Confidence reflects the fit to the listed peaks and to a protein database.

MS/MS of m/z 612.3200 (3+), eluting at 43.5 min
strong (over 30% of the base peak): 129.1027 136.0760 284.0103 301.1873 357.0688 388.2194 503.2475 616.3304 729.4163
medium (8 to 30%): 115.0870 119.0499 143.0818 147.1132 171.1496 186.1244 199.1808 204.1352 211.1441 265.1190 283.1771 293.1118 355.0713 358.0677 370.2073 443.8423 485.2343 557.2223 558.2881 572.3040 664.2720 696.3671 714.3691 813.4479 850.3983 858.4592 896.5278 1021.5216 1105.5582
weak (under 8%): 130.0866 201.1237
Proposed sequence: (+42.01)-EGKTKEVYELLDSPGK (99%)
Molecular formula: C81H131N19O29 | Theoretical neutral mass: 1833.9360 Da | Error: +1.2 ppm | Intensity explained: 64% | From protein: Bifunctional phosphoribosylaminoimidazole carboxylase/phosphoribosylaminoimidazole succinocarboxamide synthetase (PAICS, P22234) | Residues: 15-30 | Organism: Homo sapiens | Precursor neutral mass: 1833.938 Da | Stretches of unproven order: E1-V7
Peak identities: y(1) = 147.1132, y(2) = 204.1352, y(3) = 301.1873, y(4) = 388.2194, y(5) = 503.2475, y(6) = 616.3304, y(7) = 729.4163, y(8) = 858.4592, y(9) = 1021.5216, y(1)-H2O = 129.1027, y(1)-NH3 = 130.0866, y(2)-H2O = 186.1244, y(3)-H2O = 283.1771, y(4)-H2O = 370.2073, y(5)-H2O = 485.2343, internal-YE-CO = 265.1190, internal-YE = 293.1118, imm. Y = 136.0760

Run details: Species: Homo sapiens. Fragmented by HCD.